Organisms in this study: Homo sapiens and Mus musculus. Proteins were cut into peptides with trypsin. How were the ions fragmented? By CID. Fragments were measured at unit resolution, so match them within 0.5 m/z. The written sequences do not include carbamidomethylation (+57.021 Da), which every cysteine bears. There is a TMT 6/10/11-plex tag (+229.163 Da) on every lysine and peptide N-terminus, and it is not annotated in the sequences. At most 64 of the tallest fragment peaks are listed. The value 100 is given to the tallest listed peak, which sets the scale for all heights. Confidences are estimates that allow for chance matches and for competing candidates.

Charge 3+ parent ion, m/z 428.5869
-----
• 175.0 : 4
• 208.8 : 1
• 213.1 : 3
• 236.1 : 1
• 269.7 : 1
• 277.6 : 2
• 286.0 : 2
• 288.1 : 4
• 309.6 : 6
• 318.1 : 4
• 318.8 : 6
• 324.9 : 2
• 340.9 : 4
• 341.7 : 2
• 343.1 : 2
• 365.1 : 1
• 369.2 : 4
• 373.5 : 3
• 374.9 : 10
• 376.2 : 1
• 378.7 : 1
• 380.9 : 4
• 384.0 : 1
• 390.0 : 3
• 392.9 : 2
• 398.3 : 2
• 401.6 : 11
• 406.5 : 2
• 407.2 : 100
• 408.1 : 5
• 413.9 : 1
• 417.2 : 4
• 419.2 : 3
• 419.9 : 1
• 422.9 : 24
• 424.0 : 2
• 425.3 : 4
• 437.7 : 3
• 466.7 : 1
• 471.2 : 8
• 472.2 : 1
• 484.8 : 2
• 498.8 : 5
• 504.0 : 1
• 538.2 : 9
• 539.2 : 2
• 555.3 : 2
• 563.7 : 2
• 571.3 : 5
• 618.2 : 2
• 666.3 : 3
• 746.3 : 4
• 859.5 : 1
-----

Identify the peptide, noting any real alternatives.
* LQM(+15.99)QLHLR | firm, 99%

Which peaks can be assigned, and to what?
175.0 [y1] | 288.1 [y2] | 213.1 [y3 2+] | 538.2 [y4] | 666.3 [y5] | 618.2 [b3] | 746.3 [b4] | 498.8 [b6 2+] | 555.3 [b7 2+] | 407.2 [y6 2+ or y3-H2O] | 422.9 [p-H2O 3+] | 539.2 [y4 isotope]

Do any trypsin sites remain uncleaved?
No.

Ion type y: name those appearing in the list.
y1, y2, y3, y4 and y5.

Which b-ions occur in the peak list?
b3, b4, b6 and b7.

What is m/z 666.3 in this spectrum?
The peak at m/z 666.3 is y5: the last 5 residues (QLHLR), charge 1+.